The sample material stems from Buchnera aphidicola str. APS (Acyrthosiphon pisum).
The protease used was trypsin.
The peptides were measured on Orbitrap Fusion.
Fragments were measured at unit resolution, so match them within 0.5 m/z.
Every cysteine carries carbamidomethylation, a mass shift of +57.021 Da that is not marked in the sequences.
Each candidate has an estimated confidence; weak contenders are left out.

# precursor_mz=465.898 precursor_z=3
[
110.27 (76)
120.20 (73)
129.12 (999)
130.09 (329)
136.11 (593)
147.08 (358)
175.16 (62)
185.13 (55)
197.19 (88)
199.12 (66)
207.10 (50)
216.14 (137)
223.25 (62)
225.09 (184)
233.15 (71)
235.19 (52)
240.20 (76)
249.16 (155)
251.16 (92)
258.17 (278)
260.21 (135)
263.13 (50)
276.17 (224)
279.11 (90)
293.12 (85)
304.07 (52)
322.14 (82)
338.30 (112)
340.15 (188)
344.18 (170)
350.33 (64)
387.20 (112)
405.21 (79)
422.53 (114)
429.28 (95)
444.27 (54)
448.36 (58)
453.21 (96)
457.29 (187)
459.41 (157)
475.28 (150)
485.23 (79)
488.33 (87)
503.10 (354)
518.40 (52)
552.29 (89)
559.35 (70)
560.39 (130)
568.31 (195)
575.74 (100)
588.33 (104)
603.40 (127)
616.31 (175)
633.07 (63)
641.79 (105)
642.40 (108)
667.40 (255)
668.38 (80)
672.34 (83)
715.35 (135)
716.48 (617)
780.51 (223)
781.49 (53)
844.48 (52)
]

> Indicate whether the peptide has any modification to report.
No modifications to list.

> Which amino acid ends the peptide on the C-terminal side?
Lysine [K].

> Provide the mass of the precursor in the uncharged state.
1394.672 Da, where the mass equals 3 times (m/z − 1.00728).

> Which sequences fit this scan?
IYDSHIVYEEK
Estimated confidence: confident

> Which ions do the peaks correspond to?
129.12 (y1-H2O) | 136.11 (immonium Y) | 147.08 (y1) | 249.16 (a2) | 258.17 (y2-H2O) | 276.17 (y2) | 387.20 (y3-H2O) | 405.21 (y3) | 459.41 (y7(2+)) | 503.10 (y8(2+)) | 560.39 (y9(2+)) | 568.31 (y4) | 616.31 (b5) | 641.79 (y10(2+)) | 667.40 (y5) | 668.38 (y5 isotope) | 780.51 (y6) | 781.49 (y6 isotope)

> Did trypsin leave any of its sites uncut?
The peptide contains none.

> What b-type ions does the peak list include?
b5.